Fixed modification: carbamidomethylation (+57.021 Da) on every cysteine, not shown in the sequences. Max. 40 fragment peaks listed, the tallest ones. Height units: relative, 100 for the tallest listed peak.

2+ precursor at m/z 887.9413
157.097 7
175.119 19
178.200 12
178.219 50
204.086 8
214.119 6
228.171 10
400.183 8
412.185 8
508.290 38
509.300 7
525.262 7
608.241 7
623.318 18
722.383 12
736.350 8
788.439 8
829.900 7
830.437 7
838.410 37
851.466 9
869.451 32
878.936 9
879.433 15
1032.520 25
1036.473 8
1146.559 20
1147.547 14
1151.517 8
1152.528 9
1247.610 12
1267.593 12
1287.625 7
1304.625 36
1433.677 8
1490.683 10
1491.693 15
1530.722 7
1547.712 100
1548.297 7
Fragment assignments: y1+ (175.119) | y4+ (508.290) | y5+ (623.318) | y6+ (722.383) | y7+ (869.451) | y8+ (1032.520) | y9+ (1146.559) | y10+ (1247.610) | y11+ (1304.625) | y12+ (1433.677) | y13+ (1490.683) | y14+ (1547.712) | y15++ (838.410) | b2+ (228.171) | b12+ (1267.593) | y15-NH3++ (829.900) | b10-NH3+ (1036.473) | prec-H2O++ (878.936) | prec-NH3++ (879.433) | y13+ isotope (1491.693)
Top candidate: VKGGEGTNYFVDFSVR
Assignment confidence: high
Calculated mass: 1773.8686 Da; Protein match: Histidine-rich glycoprotein (EGK_11809, G7MJ28); Taxon: Macaca mulatta; Measured neutral mass: 1773.868 Da

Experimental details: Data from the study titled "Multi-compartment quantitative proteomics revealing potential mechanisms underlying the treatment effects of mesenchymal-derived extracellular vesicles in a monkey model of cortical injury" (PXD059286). The material is from Macaca mulatta. Aged female rhesus monkeys received a cortical injury to the hand area of primary motor cortex and were given intravenous vehicle (PBS) or mesenchymal stromal cell-derived extracellular vesicles; brain tissue, CSF and plasma proteomes were profiled over time. These runs are depleted plasma collected 14 days after injury, before the second infusion, from six monkeys. Experimental condition: material: depleted plasma; health: cortical injury of primary motor cortex; time: 14 days after injury (before second infusion). Digested with trypsin. Fragmentation was carried out by HCD, with Orbitrap Fusion Lumos as the instrument.